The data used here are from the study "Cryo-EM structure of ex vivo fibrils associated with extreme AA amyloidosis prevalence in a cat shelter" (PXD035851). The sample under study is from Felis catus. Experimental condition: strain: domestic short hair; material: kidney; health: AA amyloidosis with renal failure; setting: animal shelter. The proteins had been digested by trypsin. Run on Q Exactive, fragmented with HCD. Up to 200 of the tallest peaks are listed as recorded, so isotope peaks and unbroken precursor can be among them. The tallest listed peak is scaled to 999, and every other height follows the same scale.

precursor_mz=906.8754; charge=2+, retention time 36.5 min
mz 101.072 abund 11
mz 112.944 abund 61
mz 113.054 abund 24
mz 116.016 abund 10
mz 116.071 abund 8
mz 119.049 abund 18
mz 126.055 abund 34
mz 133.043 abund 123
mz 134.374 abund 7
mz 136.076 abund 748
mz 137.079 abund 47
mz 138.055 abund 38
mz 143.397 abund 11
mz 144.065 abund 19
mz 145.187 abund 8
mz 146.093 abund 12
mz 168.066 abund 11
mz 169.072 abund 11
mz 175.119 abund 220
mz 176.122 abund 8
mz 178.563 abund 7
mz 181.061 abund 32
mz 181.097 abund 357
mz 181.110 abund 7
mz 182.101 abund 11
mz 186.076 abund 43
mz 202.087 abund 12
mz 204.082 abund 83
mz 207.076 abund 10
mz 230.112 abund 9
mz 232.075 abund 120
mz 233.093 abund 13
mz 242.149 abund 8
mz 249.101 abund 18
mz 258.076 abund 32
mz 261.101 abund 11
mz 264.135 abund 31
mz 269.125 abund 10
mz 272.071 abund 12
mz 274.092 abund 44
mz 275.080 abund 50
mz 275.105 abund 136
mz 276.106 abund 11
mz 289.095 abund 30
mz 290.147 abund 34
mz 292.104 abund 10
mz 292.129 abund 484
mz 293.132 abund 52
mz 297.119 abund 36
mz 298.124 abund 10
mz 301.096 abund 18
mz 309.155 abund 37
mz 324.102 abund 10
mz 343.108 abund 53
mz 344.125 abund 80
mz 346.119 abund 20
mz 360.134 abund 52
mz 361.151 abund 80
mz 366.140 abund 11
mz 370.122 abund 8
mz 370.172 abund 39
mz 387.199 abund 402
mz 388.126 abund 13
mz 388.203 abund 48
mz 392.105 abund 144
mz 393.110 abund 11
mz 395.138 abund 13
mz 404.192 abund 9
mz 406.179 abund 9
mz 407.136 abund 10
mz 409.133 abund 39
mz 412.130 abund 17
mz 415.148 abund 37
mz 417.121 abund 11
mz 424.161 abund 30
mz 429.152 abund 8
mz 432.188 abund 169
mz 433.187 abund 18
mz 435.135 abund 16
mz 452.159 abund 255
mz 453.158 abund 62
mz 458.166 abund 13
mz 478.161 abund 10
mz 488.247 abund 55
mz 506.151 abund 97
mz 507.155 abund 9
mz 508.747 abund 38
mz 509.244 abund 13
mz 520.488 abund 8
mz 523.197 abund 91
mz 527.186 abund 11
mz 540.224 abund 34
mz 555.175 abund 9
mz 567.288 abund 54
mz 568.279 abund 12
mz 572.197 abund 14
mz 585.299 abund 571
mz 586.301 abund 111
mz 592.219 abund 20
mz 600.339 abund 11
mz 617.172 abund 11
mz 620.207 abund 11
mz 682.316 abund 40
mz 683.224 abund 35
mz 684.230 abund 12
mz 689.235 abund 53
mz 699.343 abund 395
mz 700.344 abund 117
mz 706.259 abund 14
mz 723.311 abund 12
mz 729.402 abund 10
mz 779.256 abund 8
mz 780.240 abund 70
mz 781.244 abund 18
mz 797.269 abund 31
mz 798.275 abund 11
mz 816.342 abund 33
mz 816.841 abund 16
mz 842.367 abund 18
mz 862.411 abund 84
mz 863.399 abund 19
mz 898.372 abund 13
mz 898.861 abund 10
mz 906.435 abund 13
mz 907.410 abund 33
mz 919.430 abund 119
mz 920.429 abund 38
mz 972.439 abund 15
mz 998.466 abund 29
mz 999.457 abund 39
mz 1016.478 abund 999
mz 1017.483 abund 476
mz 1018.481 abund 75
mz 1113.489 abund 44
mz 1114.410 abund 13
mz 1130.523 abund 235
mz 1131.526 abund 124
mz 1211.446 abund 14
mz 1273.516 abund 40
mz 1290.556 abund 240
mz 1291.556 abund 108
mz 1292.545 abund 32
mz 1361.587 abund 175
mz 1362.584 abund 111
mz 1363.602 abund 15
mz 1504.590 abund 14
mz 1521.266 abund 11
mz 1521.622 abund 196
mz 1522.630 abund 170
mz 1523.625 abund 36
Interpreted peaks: 175.119 is y1 | 290.147 is y2 | 387.199 is y3 | 488.247 is y4 | 585.299 is y5 | 699.343 is y6 | 862.411 is y7 | 919.430 is y8 | 1016.478 is y9 | 508.747 is y9++ | 1130.523 is y10 | 1290.556 is y11 | 1361.587 is y12 | 1521.622 is y13 | 292.129 is b2 | 452.159 is b3 | 523.197 is b4 | 683.224 is b5 | 797.269 is b6 | 1114.410 is b9 | 370.172 is y3-NH3 | 567.288 is y5-H2O | 568.279 is y5-NH3 | 682.316 is y6-NH3 | 998.466 is y9-H2O | 999.457 is y9-NH3 | 1113.489 is y10-NH3 | 1273.516 is y11-NH3 | 1504.590 is y13-NH3 | 816.342 is y14-H2O++ | 275.105 is b2-NH3 | 435.135 is b3-NH3 | 779.256 is b6-H2O | 780.240 is b6-NH3 | 264.135 is a2 | 424.161 is a3 | 204.082 is internal-C[+57.0215]A-CO | 232.075 is internal-C[+57.0215]A | 261.101 is internal-QC[+57.0215]-CO | 269.125 is internal-NPG | 275.080 is internal-C[+57.0215]N | 289.095 is internal-QC[+57.0215] | 346.119 is internal-AC[+57.0215]N | 360.134 is internal-QC[+57.0215]A | 392.105 is internal-C[+57.0215]AC[+57.0215] | 432.188 is internal-NPGY | 506.151 is internal-C[+57.0215]AC[+57.0215]N | 101.072 is immonium Q | 133.043 is immonium C(cam) | 136.076 is immonium Y | 137.079 is immonium Y isotope | 176.122 is y1 isotope | 276.106 is b2-NH3 isotope | 293.132 is b2 isotope | 388.203 is y3 isotope | 393.110 is internal-C[+57.0215]AC[+57.0215] isotope | 507.155 is internal-C[+57.0215]AC[+57.0215]N isotope | 509.244 is y9++ isotope | 586.301 is y5 isotope | 684.230 is b5 isotope | 700.344 is y6 isotope | 781.244 is b6-NH3 isotope | 798.275 is b6 isotope | 816.841 is y14-H2O++ isotope | 920.429 is y8 isotope | 1017.483 is y9 isotope | 1018.481 is y9 2nd isotope | 1131.526 is y10 isotope | 1291.556 is y11 isotope | 1362.584 is y12 isotope | 1522.630 is y13 isotope | 1523.625 is y13 2nd isotope
Possible sequences:
- YQC[+57.0215]AC[+57.0215]NPGYNPTPDR | 0.99
Modifications: carbamidomethylation on C3 and carbamidomethylation on C5
Calculated mass: 1811.7356 Da
Matched intensity: 82%
Protein: Fibrillin 1 (FBN1, A0ABI7XLN5)
Protein positions: 1178-1192
Protein's organism: Felis catus